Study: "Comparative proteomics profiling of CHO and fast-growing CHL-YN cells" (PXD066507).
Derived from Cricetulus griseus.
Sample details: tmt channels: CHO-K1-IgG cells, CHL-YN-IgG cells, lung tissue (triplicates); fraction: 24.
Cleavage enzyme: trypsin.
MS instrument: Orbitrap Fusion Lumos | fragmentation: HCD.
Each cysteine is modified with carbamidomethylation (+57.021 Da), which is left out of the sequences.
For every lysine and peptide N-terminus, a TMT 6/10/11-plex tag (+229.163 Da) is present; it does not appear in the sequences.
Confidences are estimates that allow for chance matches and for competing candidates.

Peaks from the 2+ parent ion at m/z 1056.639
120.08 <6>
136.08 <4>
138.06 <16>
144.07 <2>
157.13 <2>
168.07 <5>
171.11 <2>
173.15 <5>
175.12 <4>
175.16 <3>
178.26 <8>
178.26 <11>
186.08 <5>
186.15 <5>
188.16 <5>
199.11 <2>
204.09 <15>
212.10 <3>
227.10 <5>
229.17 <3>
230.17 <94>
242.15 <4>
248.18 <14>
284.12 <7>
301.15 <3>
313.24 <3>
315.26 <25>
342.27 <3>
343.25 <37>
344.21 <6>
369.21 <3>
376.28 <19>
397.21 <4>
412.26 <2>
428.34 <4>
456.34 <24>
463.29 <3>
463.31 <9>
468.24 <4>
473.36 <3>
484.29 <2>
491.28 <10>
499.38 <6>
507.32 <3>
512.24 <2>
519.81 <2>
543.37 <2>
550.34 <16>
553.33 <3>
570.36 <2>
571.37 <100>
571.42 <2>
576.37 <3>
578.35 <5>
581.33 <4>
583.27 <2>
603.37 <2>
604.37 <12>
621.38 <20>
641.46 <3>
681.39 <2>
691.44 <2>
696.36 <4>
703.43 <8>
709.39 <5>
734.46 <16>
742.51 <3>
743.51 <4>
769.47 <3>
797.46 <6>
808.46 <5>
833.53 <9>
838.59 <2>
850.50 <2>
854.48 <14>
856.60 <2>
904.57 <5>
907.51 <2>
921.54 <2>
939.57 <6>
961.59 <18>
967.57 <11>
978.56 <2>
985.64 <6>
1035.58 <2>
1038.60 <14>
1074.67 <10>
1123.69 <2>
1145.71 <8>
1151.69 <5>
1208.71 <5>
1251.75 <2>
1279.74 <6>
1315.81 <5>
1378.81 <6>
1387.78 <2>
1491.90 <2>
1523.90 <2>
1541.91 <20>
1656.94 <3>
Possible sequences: {"ILDPEGLALGAVIASSK": "secure"}
Chemical formula: C90[13C]8H168N20[15N]2O28
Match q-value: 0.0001
Neutral mass: 2111.263 Da
Fragment matches: y1 (376.28); y2 (463.31); y3 (550.34); y4 (621.38); y5 (734.46); y6 (833.53); y7 (904.57); y8 (961.59); y9 (1074.67); y10 (1145.71); y12 (1315.81); y14 (1541.91); y15 (1656.94); b1 (343.25); b2 (456.34); b3 (571.37); b5 (797.46); b6 (854.48); b7 (967.57); b8 (1038.60); b9 (1151.69); b10 (1208.71); b11 (1279.74); b12 (1378.81); b13 (1491.90); y4-H2O (603.37); y14-H2O (1523.90); a1 (315.26); a2 (428.34); a3 (543.37); a5 (769.47); a7 (939.57); a9 (1123.69); a11 (1251.75); GL internal (171.11); PE-CO internal (199.11); PE internal (227.10); GLA internal (242.15); PEG internal (284.12); PEGL internal (397.21); PEGLA internal (468.24); PEGLAL internal (581.33); tag ion (230.17)